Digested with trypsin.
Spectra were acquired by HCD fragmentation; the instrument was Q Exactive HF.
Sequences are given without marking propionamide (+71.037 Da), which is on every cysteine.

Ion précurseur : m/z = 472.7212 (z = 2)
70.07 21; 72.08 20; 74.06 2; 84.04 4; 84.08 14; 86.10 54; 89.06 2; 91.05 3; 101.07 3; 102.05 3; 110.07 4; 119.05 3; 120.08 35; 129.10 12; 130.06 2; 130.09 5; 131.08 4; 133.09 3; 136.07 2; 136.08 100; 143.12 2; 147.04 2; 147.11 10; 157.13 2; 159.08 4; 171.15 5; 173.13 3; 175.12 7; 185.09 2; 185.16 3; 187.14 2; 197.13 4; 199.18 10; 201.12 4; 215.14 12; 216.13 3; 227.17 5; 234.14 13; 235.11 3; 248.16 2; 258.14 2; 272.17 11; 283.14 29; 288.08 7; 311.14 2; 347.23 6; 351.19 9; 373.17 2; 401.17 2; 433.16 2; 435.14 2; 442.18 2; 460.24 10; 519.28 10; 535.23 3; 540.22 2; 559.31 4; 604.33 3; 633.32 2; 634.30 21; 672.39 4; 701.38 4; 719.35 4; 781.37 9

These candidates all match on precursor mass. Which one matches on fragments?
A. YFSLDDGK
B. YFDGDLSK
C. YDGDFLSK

Choice B (YFDGDLSK). Compare the matched b and y ions: 4 for A, 7 for B and 4 for C.

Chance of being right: 99%
Peaks accounted for:
147.11  y1+ +K
234.14  y2+ +S
347.23  y3+ +L
519.28  y5+ +GD
634.30  y6+ +D
781.37  y7+ +F
311.14  b2+ +YF
129.10  y1-H2O+
130.09  y1-NH3+
216.13  y2-H2O+
283.14  a2+
173.13  internal LS-CO
201.12  internal LS
288.08  internal DGD
373.17  internal GDLS
401.17  internal DGDL
84.08  imm K-NH3
86.10  imm L/I
120.08  imm F
136.08  imm Y